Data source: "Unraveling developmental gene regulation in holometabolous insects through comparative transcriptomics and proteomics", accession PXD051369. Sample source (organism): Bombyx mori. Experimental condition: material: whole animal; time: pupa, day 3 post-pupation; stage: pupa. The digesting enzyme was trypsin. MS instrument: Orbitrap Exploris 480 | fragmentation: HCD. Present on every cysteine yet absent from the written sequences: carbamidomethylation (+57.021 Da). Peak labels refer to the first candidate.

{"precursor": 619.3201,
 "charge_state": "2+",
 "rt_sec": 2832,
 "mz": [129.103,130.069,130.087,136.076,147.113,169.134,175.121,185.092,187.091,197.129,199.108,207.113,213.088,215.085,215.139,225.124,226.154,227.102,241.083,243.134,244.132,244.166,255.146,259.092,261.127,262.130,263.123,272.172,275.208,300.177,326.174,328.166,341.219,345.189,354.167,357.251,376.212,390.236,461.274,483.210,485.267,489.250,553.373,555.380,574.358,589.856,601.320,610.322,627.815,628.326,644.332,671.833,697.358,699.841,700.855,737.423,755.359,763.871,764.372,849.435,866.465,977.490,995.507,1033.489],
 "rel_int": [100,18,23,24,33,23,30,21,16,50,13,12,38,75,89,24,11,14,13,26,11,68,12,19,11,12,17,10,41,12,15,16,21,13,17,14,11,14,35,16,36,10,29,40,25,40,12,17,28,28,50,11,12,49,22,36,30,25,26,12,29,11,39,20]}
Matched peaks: 147.113 y1; 275.208 y2; 390.236 y3; 461.274 y4; 574.358 y5; 737.423 y6; 866.465 y7; 995.507 y8; 243.134 b2; 129.103 y1-H2O; 130.087 y1-NH3; 849.435 y7-NH3; 977.490 y8-H2O; 489.250 y8-H2O^2; 225.124 b2-H2O; 354.167 b3-H2O; 483.210 b4-H2O; 215.139 a2; 136.076 Y immonium
Peptide call: ELEEYIADKK
Conf.: high, 99%
Also possible: none
Calculated mass: 1236.6238 Da
Mass error: +1.5 ppm
Matched intensity: 36%
Bonds covered: 8 of 9
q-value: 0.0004
Protein: Sucrose-6-phosphate hydrolase (BmSuc1, B2DD57)
Protein positions: 32-41
Observed mass: 1236.626 Da